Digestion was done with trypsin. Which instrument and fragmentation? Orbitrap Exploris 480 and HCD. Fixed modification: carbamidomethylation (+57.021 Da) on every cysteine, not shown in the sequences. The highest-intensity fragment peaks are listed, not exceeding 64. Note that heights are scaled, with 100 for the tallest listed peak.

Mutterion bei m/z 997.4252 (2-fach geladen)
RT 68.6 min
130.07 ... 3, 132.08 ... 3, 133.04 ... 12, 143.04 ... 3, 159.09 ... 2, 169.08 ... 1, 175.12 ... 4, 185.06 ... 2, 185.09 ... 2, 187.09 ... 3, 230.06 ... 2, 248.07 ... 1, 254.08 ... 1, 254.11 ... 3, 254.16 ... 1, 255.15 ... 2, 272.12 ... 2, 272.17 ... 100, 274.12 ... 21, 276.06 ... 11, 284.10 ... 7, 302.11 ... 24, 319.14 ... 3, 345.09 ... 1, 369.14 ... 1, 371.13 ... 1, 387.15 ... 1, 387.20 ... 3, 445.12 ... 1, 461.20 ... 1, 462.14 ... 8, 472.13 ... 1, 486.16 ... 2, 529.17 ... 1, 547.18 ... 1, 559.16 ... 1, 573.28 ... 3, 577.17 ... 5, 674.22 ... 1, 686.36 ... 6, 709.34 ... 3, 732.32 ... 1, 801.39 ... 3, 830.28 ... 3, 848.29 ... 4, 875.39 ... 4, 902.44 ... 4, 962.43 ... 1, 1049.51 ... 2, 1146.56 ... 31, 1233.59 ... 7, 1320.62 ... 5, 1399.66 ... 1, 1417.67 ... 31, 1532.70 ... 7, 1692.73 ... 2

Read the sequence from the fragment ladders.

The precursor at m/z 997.4252, charge 2+, has a neutral mass of 1992.836 Da.

From the C-terminus, the y series, with water plus one proton (19.018) as its origin:
y1 175.12: +156.10 = R
y2 272.17: +97.05 = P
y3 387.20: +115.03 = D
y4 573.28: +186.08 = W
y5 686.36: +113.08 = L/I
y6 801.39: +115.03 = D
y7 902.44: +101.05 = T
y8 1049.51: +147.07 = F
y9 1146.56: +97.05 = P
y10 1233.59: +87.03 = S
y11 1320.62: +87.03 = S
y12 1417.67: +97.05 = P
y13 1532.70: +115.03 = D
y14 1692.73: +160.03 = C(+57.02)
From the end of the y ladder to the whole peptide (MH+): 301.11 = a mass that would fit D + W

b ladder, starting at 1.007 for a proton, read from the N-terminus:
b2 302.11: +301.10 = a mass that would fit D + W
b3 462.14: +160.03 = C(+57.02)
b4 577.17: +115.03 = D
b5 674.22: +97.05 = P
b7 848.29: +174.07 = maybe S + S

These singly charged ions give only part of the sequence: [gap 301.10]CDPSSPFTDLWDPR. Leu and Ile weigh the same, so both are written L.

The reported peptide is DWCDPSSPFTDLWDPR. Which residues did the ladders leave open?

DW weighs 301.106, for the gap of 301.10.
Whole peptide: calculated 1992.831 Da, measured 1992.836.

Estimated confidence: 99%
Matched peaks: 175.12: y1 +R, 272.17: y2 +P, 387.20: y3 +D, 573.28: y4 +W, 686.36: y5 +L, 801.39: y6 +D, 902.44: y7 +T, 1049.51: y8 +F, 1146.56: y9 +P, 1233.59: y10 +S, 1320.62: y11 +S, 1417.67: y12 +P, 709.34: y12++, 1532.70: y13 +D, 1692.73: y14 +C, 302.11: b2 +DW, 462.14: b3 +C, 577.17: b4 +D, 674.22: b5 +P, 848.29: b7 +SS, 254.16: y2-H2O, 255.15: y2-NH3, 1399.66: y12-H2O, 284.10: b2-H2O, 559.16: b4-H2O, 830.28: b7-H2O, 274.12: a2, 185.09: int(PS), 248.07: int(CD-CO), 254.11: int(PSS-H2O), 272.12: int(PSS), 276.06: int(CD), 387.15: int(DPSS), 461.20: int(PFTD), 133.04: immonium C(cam), 159.09: immonium W